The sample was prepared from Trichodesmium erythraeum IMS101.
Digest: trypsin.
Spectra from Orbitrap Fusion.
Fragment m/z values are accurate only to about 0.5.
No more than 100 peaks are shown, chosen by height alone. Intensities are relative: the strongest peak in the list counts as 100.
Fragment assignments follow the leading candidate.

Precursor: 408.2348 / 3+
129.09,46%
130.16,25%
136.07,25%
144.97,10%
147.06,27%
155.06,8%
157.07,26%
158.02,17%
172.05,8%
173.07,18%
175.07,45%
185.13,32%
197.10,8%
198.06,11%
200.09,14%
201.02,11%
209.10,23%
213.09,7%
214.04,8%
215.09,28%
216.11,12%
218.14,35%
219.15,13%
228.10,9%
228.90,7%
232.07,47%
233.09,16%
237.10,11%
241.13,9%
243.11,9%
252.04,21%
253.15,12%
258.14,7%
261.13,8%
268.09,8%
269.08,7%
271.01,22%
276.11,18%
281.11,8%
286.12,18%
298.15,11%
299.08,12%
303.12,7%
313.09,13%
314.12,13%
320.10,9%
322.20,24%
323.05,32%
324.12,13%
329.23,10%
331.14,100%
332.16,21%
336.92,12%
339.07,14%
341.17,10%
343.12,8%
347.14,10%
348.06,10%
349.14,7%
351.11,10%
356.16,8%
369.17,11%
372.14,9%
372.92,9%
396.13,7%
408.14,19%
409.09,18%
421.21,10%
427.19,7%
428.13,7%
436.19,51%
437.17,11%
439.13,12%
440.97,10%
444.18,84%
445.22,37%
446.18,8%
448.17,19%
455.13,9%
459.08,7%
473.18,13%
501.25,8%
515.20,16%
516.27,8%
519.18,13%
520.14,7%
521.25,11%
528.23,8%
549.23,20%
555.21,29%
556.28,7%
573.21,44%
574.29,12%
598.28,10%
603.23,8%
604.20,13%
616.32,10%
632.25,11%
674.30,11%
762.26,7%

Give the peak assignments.
ion	m/z
a2 or y1-18	157.07
y1	175.07
b2	185.13
y2-18	214.04
y2-17	215.09
y2	232.07
y3-18	313.09
b3	322.20
y3	331.14
y4-17	427.19
b4	436.19
b4 13C	437.17
y4	444.18
b5	549.23
y10(2+)	555.21
y5	573.21
y5 13C	574.29
y6	674.30

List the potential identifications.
{"IAHNITELVGR": "99%"}

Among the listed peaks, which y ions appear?
y1, y2, y3, y4, y5, y6 and y10.